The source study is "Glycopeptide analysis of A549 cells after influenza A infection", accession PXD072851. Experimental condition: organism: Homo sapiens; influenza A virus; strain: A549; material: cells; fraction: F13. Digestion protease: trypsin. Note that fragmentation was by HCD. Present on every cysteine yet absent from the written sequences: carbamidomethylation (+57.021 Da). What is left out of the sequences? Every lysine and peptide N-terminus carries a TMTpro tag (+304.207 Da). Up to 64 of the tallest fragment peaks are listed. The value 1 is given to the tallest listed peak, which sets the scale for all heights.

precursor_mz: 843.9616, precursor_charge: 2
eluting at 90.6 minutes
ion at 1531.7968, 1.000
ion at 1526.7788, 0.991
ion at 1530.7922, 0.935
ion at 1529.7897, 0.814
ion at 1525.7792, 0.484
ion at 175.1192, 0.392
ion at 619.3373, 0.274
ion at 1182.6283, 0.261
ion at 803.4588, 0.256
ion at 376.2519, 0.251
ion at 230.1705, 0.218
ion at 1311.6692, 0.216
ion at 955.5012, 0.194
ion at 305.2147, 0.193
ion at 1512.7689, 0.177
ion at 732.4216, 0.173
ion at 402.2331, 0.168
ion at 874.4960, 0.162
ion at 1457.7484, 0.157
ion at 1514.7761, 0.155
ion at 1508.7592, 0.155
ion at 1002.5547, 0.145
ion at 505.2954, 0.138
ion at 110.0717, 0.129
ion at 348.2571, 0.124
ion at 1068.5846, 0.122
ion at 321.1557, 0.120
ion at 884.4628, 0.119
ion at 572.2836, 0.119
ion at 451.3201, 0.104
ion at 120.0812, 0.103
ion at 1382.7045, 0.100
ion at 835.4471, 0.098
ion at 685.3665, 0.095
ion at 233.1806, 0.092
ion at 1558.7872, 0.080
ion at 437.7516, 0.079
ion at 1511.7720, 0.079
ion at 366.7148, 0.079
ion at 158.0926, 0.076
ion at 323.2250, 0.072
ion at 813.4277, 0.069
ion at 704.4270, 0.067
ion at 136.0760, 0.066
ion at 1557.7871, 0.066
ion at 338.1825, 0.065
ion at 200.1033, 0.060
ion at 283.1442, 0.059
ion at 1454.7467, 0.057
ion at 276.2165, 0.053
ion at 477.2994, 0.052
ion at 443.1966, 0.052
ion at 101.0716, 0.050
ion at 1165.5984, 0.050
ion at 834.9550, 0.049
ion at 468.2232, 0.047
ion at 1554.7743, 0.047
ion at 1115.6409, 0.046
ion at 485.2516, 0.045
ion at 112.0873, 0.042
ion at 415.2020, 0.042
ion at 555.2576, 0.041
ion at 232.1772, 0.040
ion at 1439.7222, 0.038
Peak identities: 175.1192 y1, 619.3373 b3, 1182.6283 y10, 803.4588 b5, 376.2519 b1, 1311.6692 y11, 955.5012 y8, 305.2147 cleaved tag, 732.4216 b4, 874.4960 b6, 1002.5547 b7, 505.2954 b2, 348.2571 a1, 1068.5846 y9, 321.1557 y2-NH3, 884.4628 y7, 572.2836 y4, 120.0812 Imm-F, 835.4471 parent-NH3++, 685.3665 y5, 158.0926 y1-NH3, 813.4277 y6, 704.4270 a4, 136.0760 Imm-Y, 338.1825 y2, 477.2994 a2, 101.0716 Imm-Q, 1165.5984 y10-NH3, 834.9550 parent-H2O++, 468.2232 y3-NH3, 1115.6409 b8, 485.2516 y3, 112.0873 Imm-R-NH3, 555.2576 y4-NH3
Peptide matches: {"AENLAAQLSFYR": "very high, 99%"}
Mods: only the fixed ones
Elemental formula: C70[13C]7H120N18[15N]2O22
Calculated mass: 1685.9062 Da
Precursor error: +1.5 ppm
Matched intensity: 40%
Cleavages seen: 11 of 11
Protein match: Torsin-4A (TOR4A, Q9NXH8)
Location: 391-402
Species: Homo sapiens
Measured neutral mass: 1685.909 Da
Stretches of unproven order: none